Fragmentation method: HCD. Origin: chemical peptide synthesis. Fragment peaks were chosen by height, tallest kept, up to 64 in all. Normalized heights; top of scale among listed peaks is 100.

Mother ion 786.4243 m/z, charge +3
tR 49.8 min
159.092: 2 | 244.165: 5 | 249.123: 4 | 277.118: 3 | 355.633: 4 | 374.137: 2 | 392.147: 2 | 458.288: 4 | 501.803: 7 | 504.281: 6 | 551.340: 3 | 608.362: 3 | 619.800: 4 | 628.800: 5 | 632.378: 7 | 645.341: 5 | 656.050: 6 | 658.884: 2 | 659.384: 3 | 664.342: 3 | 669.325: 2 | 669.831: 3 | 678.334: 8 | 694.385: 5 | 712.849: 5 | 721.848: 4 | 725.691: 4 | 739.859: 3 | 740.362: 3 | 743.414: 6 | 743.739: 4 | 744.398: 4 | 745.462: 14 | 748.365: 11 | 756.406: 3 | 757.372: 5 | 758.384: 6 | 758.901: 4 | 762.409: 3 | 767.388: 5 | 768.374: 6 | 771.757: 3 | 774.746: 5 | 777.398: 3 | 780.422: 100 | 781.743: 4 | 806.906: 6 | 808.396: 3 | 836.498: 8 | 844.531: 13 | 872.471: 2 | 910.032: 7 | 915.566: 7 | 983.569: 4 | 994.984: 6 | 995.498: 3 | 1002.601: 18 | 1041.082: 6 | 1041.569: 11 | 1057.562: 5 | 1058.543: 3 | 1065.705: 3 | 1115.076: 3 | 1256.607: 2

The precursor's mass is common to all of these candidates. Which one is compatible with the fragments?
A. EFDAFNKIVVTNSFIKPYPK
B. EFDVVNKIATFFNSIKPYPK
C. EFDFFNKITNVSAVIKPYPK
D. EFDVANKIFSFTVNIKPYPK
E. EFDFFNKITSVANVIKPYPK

It is C, EFDFFNKITNVSAVIKPYPK.

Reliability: confident, 99%
What each peak is:
244.165 → y2
249.123 → a2
277.118 → b2
374.137 → b3-18
392.147 → b3
458.288 → y8^2
501.803 → y9^2
504.281 → y4
551.340 → y10^2
608.362 → y11^2
619.800 → b10-18^2
628.800 → b10^2
632.378 → y5
658.884 → y12^2
659.384 → y12^2 M+1
669.325 → b11-18^2
669.831 → b11-17^2
678.334 → b11^2
694.385 → y18^3
712.849 → b12-18^2
721.848 → b12^2
743.414 → y19^3
745.462 → y6
748.365 → b13-18^2
757.372 → b13^2
780.422 → precursor-18^3
806.906 → b14^2
836.498 → y15^2
844.531 → y7
910.032 → y16^2
915.566 → y8
983.569 → y17^2
1002.601 → y9
1041.082 → y18^2
1057.562 → b18^2
1256.607 → b10